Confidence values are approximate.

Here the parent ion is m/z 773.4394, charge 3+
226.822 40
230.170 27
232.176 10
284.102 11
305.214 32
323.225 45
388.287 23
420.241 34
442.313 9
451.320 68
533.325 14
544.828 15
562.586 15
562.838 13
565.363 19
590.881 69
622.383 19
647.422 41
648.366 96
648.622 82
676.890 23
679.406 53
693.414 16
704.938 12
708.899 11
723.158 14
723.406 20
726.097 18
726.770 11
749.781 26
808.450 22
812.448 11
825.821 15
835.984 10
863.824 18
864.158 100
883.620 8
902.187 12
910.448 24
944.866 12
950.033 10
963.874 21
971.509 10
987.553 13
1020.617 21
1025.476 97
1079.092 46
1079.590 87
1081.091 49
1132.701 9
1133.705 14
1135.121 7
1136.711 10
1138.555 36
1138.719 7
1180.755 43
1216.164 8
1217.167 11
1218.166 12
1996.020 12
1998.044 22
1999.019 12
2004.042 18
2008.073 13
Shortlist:
1. [TMTpro]-DLDFDDLPAEK[TMTpro]K[TMTpro] (99%)
Molecular formula: C86[13C]21H171N17[15N]6O32
Calculated monoisotopic mass: 2317.2987 Da
Error: -1.0 ppm
Matched intensity: 30%
Bonds covered: 8 of 11
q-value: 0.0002
Source protein: Lipoprotein (Bd1205, Q6MNN9)
Location: 23-34
Taxon: Bdellovibrio bacteriovorus
Observed mass: 2317.296 Da
Marked peaks: 305.214 -> cleaved tag, 420.241 -> b1, 442.313 -> y2++, 451.320 -> y1, 533.325 -> b2, 590.881 -> y5++, 647.422 -> y6++, 704.938 -> y7++, 835.984 -> y9++, 883.620 -> y2, 910.448 -> b5, 950.033 -> y11++, 1025.476 -> b6, 1138.555 -> b7, 1180.755 -> y5

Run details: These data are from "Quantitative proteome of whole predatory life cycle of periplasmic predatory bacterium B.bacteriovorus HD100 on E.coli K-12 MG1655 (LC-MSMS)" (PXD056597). Source species: Bdellovibrio bacteriovorus HD100. Recorded for this sample: strain: HD100 and K-12 MG1655; material: cell pellet; genotype: wild type; medium: Ca/HEPES buffer. The digesting enzyme was trypsin. Data were collected on Orbitrap Fusion Lumos.